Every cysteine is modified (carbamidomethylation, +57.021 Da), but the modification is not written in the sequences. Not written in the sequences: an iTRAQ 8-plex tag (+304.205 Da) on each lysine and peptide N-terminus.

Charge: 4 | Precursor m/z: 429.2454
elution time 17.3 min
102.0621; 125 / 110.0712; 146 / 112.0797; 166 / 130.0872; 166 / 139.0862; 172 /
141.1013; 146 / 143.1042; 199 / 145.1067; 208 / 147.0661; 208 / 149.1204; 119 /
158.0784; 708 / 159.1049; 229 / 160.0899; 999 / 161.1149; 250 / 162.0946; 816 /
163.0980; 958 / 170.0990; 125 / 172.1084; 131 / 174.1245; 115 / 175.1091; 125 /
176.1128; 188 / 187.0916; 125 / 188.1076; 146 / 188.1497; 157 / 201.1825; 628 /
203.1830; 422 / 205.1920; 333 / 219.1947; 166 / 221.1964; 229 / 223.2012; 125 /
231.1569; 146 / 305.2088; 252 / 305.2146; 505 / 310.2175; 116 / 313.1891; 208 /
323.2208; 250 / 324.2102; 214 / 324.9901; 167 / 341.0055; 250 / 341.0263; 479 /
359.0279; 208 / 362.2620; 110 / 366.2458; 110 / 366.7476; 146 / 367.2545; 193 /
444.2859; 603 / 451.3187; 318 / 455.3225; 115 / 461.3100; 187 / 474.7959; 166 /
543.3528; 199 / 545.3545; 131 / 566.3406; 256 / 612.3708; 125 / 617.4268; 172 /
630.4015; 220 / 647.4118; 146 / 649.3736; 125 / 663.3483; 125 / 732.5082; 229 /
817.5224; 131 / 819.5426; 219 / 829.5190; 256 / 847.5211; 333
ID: RVSISEGDDK - fairly high
Mods: only the fixed ones | Elemental formula: C58[13C]14H124N20[15N]2O25 | Precursor error: +0.4 ppm | Explained intensity: 15% | Bond coverage: 5 of 9 | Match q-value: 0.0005 | Protein match: Fibrillarin (FBLL1, A0ABI8AII1) | Location: 103-112 | Taxon: Felis catus
Peak labels:
ion	m/z
y1	451.32
y2	566.34
b1	461.31
b1++	231.16
b3	647.41
b3++	324.21
b5	847.52
y3-H2O	663.35
b2-NH3	543.35
b5-H2O	829.52
whole tag	305.21

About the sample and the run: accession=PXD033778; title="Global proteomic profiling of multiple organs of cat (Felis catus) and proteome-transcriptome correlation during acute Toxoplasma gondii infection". The sample was sourced from Felis catus. Sample details: time: 7 days post-infection. Protein cleavage by trypsin. Instrument: TripleTOF 5600.